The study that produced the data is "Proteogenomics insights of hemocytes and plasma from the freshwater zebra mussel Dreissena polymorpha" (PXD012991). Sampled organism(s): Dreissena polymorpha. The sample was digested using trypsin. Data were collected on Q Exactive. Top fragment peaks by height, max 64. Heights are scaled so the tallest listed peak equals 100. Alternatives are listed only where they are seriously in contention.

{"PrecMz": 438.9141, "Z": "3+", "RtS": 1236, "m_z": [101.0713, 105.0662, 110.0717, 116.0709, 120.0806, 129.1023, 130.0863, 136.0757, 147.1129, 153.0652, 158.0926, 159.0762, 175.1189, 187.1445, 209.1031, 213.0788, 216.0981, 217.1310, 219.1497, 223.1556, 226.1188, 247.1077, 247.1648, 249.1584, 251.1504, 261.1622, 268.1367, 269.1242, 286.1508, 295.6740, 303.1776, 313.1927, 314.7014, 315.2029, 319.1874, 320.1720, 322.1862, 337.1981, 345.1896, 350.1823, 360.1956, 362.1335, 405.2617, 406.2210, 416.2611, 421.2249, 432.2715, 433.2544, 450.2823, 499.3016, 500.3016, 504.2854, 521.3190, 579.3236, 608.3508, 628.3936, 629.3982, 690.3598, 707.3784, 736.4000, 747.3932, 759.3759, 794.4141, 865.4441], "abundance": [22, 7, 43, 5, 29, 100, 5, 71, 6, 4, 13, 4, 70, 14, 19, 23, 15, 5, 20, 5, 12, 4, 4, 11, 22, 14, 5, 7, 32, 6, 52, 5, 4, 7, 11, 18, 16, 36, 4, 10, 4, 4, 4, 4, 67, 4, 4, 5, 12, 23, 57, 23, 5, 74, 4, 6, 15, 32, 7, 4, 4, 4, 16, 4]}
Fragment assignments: 579.3236 y(4), 136.0757 Imm-Y, 175.1189 y(1), 416.2611 y(3), 303.1776 y(2), 110.0717 Imm-H, 337.1981 b(3), 690.3598 y(5)-NH3, 286.1508 y(2)-NH3, 251.1504 int. HL, 101.0713 Imm-Q, 209.1031 int. AH, 320.1720 b(3)-NH3, 794.4141 y(6), 322.1862 int. AHL, 216.0981 int. SQ, 261.1622 b(5)²⁺, 158.0926 y(1)-NH3, 450.2823 b(4), 319.1874 b(3)-H2O, 707.3784 y(5), 295.6740 b(6)-H2O²⁺, 521.3190 b(5), 433.2544 b(4)-NH3, 223.1556 int. HL-CO, 217.1310 b(4)-NH3²⁺, 432.2715 b(4)-H2O, 360.1956 b(7)-NH3²⁺, 608.3508 b(6), 865.4441 y(7), 159.0762 int. AS
Putative peptide: KAHLASQYIQR
P(correct): 0.99
Next best: none found
Mods: none
Chemical formula: C58H95N19O16
Calculated monoisotopic mass: 1313.7204 Da
Error: +0.0 ppm
Bond coverage: 8 of 10